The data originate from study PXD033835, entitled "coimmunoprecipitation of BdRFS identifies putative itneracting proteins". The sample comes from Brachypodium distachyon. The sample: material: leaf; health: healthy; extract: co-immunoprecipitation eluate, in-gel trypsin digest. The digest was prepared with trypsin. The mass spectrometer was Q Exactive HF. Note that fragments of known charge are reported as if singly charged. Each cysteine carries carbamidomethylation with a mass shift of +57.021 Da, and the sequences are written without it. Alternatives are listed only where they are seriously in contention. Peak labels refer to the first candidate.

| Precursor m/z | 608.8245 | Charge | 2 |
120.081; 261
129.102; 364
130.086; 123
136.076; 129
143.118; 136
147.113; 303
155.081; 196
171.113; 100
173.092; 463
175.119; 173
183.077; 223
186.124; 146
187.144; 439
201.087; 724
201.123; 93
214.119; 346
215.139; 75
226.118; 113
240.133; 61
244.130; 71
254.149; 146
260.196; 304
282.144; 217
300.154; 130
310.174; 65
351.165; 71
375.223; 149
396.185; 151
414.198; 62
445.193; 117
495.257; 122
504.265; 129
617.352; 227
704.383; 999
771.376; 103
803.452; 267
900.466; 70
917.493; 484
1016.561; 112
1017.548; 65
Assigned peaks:
y1 +K	147.113
y2 +L	260.196
y3 +N(+0.98)	375.223
y4 +E	504.265
y5 +L	617.352
y6 +S	704.383
y7 +V	803.452
y8 +N	917.493
y9 +V	1016.561
b2 +EA	201.087
b3 +V	300.154
b4 +N	414.198
y1-H2O	129.102
y1-NH3	130.086
y8-NH3	900.466
b2-H2O	183.077
b3-H2O	282.144
b4-H2O	396.185
b5-H2O	495.257
a2	173.092
internal-AV-CO	143.118
internal-AV	171.113
internal-VN-CO	186.124
internal-SL	201.123
internal-VN	214.119
internal-SLEN(+0.98)	445.193
Rank 1: EAVNVSLEN(+0.98)LK, high, 99%
Monoisotopic mass: 1215.6347 Da; Precursor mass error: -0.2 ppm; Backbone bonds with an ion: 9 of 10; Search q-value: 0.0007; Species: Brachypodium distachyon; Measured neutral mass: 1215.634 Da; Order not fixed by the main ion series: E1-A2